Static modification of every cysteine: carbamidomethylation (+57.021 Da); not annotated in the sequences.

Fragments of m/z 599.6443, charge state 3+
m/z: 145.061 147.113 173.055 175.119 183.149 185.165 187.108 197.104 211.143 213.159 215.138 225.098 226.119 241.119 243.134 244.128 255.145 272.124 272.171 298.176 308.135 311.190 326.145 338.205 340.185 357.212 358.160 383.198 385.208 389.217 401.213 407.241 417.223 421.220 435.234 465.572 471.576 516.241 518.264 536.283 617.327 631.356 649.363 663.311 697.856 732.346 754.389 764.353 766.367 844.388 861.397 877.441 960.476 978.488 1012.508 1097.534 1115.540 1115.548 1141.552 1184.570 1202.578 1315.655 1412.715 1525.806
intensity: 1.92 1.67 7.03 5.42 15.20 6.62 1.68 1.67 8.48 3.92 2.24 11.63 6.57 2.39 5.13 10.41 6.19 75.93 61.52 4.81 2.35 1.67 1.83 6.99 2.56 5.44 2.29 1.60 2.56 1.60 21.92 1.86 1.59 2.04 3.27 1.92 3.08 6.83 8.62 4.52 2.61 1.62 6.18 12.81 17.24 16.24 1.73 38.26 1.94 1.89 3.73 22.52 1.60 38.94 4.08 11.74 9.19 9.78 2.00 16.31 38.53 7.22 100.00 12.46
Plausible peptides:
1) GDVLPLSHTITFDEPR, probability 99%
Calculated monoisotopic mass: 1795.9105 Da | Precursor mass error: +0.3 ppm | Explained intensity: 86% | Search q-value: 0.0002 | Protein's organism: Caenorhabditis elegans
Fragment assignments: 175.12 is y(1) +R, 272.17 is y(2) +P, 401.21 is y(3) +E, 516.24 is y(4) +D, 663.31 is y(5) +F, 764.35 is y(6) +T, 877.44 is y(7) +I, 978.49 is y(8) +T, 1115.55 is y(9) +H, 1202.58 is y(10) +S, 1315.66 is y(11) +L, 1412.72 is y(12) +P, 1525.81 is y(13) +L, 173.06 is b(2) +GD, 272.12 is b(3) +V, 385.21 is b(4) +L, 255.15 is y(2)-NH3, 960.48 is y(8)-H2O, 1097.53 is y(9)-H2O, 1184.57 is y(10)-H2O, 697.86 is y(12)-H2O²⁺, 145.06 is a(2), 244.13 is a(3), 357.21 is a(4), 183.15 is LP-CO internal, 185.17 is VL-CO internal, 197.10 is SH-CO internal, 211.14 is LP internal, 213.16 is VL internal, 215.14 is TI internal, 225.10 is SH internal, 298.18 is PLS internal, 308.14 is SHT-H2O internal, 326.15 is SHT internal, 435.23 is PLSH internal, 536.28 is PLSHT internal, 649.36 is PLSHTI internal

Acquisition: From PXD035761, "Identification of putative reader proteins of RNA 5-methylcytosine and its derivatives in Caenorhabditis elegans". The sample comes from Caenorhabditis elegans. The sample: material: whole worm lysate, RNA bait pulldown; time: gravid adult; medium: NGM plates with E. coli HB101. Enzyme used for proteolysis: trypsin. Run on Q Exactive. Note that fragments of known charge are reported as if singly charged.